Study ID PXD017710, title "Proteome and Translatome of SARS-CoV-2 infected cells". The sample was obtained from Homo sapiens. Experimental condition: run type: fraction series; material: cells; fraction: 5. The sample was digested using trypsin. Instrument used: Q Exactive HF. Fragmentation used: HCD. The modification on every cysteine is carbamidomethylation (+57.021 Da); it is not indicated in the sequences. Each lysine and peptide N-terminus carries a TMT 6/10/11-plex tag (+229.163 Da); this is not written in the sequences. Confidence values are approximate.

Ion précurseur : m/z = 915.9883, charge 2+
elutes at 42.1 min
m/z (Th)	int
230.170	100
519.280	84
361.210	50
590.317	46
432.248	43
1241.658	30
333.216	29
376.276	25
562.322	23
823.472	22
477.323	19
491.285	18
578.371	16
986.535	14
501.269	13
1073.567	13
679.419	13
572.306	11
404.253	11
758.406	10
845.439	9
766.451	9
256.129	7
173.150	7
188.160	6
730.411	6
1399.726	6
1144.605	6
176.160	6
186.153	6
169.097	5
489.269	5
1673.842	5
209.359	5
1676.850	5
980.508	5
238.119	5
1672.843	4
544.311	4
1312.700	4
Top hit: MASAPASYGSTTTK
Confidence: very strong, 99%
Competing matches: none in contention
Modified residues: only the fixed ones
Precursor error: +1.2 ppm
Bond coverage: 13 of 13
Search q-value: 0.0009
Species: Homo sapiens
Fragment ions:
169.097 → AP internal
230.170 → tag ion
238.119 → SAP-H2O internal
256.129 → SAP internal
333.216 → a1
361.210 → b1
376.276 → y1
404.253 → a2
432.248 → b2
477.323 → y2
491.285 → a3
501.269 → b3-H2O
519.280 → b3
562.322 → a4
572.306 → b4-H2O
578.371 → y3
590.317 → b4
679.419 → y4
730.411 → a6
758.406 → b6
766.451 → y5
823.472 → y6
845.439 → b7
986.535 → y7
1073.567 → y8
1144.605 → y9
1241.658 → y10
1312.700 → y11
1399.726 → y12